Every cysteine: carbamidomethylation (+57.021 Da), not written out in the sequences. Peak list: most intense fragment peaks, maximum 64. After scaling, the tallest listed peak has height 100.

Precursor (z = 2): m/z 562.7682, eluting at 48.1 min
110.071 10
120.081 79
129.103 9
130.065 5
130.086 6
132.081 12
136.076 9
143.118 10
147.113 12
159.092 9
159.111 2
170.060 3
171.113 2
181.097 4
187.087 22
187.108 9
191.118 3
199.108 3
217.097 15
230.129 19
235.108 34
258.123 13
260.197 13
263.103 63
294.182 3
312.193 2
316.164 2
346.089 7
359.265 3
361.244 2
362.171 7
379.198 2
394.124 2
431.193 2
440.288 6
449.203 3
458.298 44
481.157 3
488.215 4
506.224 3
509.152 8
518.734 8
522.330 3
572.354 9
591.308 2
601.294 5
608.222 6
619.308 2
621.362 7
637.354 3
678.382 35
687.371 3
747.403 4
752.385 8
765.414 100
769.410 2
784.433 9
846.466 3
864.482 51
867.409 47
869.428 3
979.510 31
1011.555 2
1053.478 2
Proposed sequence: AWDDDYVLK
Certainty: 99%
Mods: none | Calculated monoisotopic mass: 1123.5186 Da | Error: +2.9 ppm | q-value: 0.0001 | Protein's organism: Mus musculus | Neutral mass: 1123.522 Da
Interpreted peaks: y(1) = 147.113, y(2) = 260.197, y(3) = 359.265, y(4) = 522.330, y(5) = 637.354, y(6) = 752.385, y(7) = 867.409, y(8) = 1053.478, b(2) = 258.123, y(1)-H2O = 129.103, y(1)-NH3 = 130.086, y(8)-NH3++ = 518.734, a(2) = 230.129, immonium Y = 136.076, immonium W = 159.092

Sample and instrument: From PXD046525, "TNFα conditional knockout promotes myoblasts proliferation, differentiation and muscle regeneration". Material from Mus musculus was analysed. Sample details: material: primary myoblasts; genotype: floxed control (Tnf flox); time: 2 days differentiation; extract: cytoplasmic protein fraction. Proteins were cut into peptides with trypsin. Spectra from Orbitrap Exploris 480, fragmentation method HCD.